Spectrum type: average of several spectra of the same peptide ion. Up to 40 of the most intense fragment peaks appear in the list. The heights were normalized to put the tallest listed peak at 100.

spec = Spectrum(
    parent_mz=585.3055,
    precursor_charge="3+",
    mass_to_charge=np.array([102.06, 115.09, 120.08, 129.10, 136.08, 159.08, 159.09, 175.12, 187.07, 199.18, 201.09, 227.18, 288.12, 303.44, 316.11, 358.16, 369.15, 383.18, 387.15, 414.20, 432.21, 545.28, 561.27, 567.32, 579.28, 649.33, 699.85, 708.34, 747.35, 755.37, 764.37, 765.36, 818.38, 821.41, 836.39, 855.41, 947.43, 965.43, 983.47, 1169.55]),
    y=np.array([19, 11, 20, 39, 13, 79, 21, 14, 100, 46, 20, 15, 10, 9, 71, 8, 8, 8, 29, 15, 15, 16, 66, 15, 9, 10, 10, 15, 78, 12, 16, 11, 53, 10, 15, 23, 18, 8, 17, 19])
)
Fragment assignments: 175.12 [y1 +R], 545.28 [y4 +QNQ], 708.34 [y5 +Y], 855.41 [y6 +F], 983.47 [y7 +Q], 1169.55 [y8 +W], 649.33 [y9++ +K], 699.85 [y10++ +T], 764.37 [y11++ +E], 227.18 [b2 +LL], 755.37 [y11-H2O++], 199.18 [a2], 102.06 [imm. E], 120.08 [imm. F], 136.08 [imm. Y], 159.09 [imm. W]
Putative peptide: LLETKWQFYQNQR
Confidence in the match: very strong
Modifications: none; Calculated mass: 1752.8948 Da; Matched intensity: 29%; Cleavages seen: 9 of 12

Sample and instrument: Source organism: Escherichia coli. MS/MS fragmentation: HCD.